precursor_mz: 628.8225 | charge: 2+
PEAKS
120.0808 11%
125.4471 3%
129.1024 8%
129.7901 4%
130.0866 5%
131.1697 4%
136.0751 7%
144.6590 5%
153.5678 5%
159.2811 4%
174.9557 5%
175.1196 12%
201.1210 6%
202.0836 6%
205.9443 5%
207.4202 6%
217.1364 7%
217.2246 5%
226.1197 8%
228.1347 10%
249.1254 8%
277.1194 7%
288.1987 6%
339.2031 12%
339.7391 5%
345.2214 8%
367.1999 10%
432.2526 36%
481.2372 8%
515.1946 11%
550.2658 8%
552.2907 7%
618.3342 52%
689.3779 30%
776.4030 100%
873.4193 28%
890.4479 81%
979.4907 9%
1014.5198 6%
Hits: {"[Gln->pyro-Glu]-QAALNSAWSGLR": "firm"}
Modified residues: cyclisation to pyroglutamate on the N-terminus
Formula: C55H85N17O17
Precursor error: -0.4 ppm
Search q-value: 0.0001
Protein's organism: Trichoplusia ni
Observed mass: 1255.630 Da
Assignments: 175.1196: y1 +R | 288.1987: y2 +L | 345.2214: y3 +G | 432.2526: y4 +S | 618.3342: y5 +W | 689.3779: y6 +A | 776.4030: y7 +S | 890.4479: y8 +N | 367.1999: b4 | 481.2372: b5 +N | 873.4193: y8-NH3 | 550.2658: b6-H2O | 226.1197: a3 | 339.2031: a4 | 202.0836: int. NS | 228.1347: int. LN

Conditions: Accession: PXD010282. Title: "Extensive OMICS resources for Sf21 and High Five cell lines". Species in the dataset: Spodoptera frugiperda and Trichoplusia ni. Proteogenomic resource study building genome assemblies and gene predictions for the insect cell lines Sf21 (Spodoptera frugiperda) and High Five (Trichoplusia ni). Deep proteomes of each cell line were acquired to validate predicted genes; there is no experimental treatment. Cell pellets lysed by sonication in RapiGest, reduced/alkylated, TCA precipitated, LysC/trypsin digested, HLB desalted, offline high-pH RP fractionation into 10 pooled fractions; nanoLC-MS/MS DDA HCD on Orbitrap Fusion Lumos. Conditions of this sample: strain: High Five; material: cells; extract: tryptic peptides, high pH reversed-phase prefractionated; method: MaxQuant Andromeda peak list, HCD FTMS. The digesting enzyme was trypsin. Fragments with a clear isotope pattern were recalculated as singly charged ions.